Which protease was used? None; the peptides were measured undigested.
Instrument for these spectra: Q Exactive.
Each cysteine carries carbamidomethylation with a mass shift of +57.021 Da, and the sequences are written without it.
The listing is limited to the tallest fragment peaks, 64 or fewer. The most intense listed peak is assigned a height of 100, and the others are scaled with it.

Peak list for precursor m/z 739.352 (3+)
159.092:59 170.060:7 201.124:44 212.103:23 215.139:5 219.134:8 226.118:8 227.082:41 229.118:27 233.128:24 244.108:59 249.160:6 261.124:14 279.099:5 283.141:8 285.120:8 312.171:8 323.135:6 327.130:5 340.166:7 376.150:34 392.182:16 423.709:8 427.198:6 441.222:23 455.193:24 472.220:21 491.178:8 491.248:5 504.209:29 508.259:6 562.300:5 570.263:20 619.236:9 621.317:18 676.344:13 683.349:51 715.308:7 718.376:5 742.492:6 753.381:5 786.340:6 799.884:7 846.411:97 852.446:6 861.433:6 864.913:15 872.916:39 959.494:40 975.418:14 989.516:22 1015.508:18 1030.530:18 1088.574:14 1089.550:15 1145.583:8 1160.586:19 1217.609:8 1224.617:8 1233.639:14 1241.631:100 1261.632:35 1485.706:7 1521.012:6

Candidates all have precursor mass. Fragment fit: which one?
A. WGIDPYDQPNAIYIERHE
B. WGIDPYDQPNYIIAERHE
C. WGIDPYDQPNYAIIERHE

A: WGIDPYDQPNAIYIERHE. b and y ions matched: 14 for A, 10 for B and 11 for C.

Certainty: 99%
Ion assignments: imm W = 159.092 | internal ID-CO = 201.124 | internal PN = 212.103 | internal QP = 226.118 | internal ID = 229.118 | internal PY-CO = 233.128 | b(2) = 244.108 | internal PY = 261.124 | internal YD = 279.099 | internal PNA = 283.141 | y(2) = 285.120 | internal DPY = 376.150 | y(6)++ = 423.709 | y(3) = 441.222 | b(4) = 472.220 | internal DPYD = 491.178 | internal PYDQ = 504.209 | internal YIER = 562.300 | y(4) = 570.263 | y(10)++ = 621.317 | y(11)-H2O++ = 676.344 | y(5) = 683.349 | internal PYDQPN = 715.308 | y(6) = 846.411 | y(14)++ = 872.916 | y(7) = 959.494 | b(8) = 975.418 | y(8) = 1030.530 | y(10) = 1241.631